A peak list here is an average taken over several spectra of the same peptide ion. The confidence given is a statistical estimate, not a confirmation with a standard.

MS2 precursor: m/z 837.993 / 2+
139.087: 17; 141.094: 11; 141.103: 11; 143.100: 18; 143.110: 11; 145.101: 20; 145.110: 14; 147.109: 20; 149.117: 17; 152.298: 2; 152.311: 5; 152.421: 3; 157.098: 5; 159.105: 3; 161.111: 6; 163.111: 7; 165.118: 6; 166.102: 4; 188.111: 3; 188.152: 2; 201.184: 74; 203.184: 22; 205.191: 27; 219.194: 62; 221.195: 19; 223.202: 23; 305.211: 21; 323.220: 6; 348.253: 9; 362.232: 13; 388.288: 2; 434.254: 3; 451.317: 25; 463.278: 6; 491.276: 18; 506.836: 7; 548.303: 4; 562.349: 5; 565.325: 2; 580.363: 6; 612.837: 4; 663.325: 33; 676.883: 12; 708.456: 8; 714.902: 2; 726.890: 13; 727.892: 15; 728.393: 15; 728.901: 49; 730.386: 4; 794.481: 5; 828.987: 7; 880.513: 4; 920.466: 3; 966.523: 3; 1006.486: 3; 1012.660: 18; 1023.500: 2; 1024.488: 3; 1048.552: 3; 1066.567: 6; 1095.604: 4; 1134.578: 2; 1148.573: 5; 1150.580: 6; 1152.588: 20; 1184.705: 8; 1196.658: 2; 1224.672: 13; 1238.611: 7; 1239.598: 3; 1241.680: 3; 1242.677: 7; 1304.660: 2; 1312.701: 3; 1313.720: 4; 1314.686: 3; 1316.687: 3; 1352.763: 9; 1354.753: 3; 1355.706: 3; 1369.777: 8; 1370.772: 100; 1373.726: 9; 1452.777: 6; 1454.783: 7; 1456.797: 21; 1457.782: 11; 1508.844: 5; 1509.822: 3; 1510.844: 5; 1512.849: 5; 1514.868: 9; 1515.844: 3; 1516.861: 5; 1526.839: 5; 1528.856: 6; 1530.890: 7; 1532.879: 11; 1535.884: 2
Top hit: [+304.2054]-GEGDK[+304.2054]EK[+304.2054] - 99%
PTMs: an iTRAQ 8-plex tag on the N-terminus, an iTRAQ 8-plex tag on K5 and an iTRAQ 8-plex tag on K7; Monoisotopic mass: 1673.9716 Da; Intensity explained: 17%; Order not shown by the fragments: none
Interpreted peaks: tag ion = 305.211, b1 = 362.232, y1 = 451.317, a2 = 463.278, b2 = 491.276, b3 = 548.303, y2-H2O = 562.349, y2 = 580.363, b6²⁺ = 612.837, b4 = 663.325, parent-H2O²⁺ = 828.987, y3 = 1012.660, b5 = 1095.604, y5 = 1184.705, a6 = 1196.658, b6 = 1224.672

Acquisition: Organism(s): Escherichia coli. Note that fragmentation was by HCD.